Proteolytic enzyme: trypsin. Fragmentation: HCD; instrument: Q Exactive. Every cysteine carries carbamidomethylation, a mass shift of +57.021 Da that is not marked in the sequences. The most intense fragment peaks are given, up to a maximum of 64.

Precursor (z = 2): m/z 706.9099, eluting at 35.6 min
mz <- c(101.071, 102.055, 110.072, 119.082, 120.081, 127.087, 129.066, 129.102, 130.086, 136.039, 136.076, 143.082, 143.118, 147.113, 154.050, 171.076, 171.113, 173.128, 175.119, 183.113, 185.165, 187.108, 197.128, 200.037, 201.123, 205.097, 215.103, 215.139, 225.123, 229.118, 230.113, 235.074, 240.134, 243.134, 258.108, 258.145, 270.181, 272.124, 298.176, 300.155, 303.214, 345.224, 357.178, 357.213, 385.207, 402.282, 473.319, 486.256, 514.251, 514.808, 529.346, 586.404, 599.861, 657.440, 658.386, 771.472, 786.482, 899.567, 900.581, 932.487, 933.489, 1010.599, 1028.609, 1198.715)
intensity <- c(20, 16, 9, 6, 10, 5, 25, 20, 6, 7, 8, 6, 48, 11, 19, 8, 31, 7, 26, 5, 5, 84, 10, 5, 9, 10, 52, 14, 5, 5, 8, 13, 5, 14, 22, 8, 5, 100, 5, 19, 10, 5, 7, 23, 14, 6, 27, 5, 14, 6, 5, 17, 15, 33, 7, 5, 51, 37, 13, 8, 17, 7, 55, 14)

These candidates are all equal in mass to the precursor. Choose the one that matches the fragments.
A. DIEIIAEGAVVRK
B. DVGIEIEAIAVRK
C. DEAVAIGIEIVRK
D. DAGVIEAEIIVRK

B

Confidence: 99%
Peaks accounted for: 272.124 is b3; 187.108 is a2; 1028.609 is y9; 215.103 is b2; 786.482 is y7; 143.118 is internal GI-CO; 899.567 is y8; 657.440 is y6; 171.113 is internal GI; 473.319 is y4; 357.213 is a4; 129.102 is y1-H2O; 300.155 is internal GIE; 586.404 is y5; 102.055 is immonium E; 599.861 is y11^2+; 385.207 is b4; 514.251 is b5; 1198.715 is y11; 243.134 is internal IE; 215.139 is internal IE-CO; 147.113 is y1; 303.214 is y2; 1010.599 is y9-H2O; 514.808 is y9^2+; 402.282 is y3; 130.086 is y1-NH3; 486.256 is a5; 270.181 is internal VGI; 225.123 is internal IE-H2O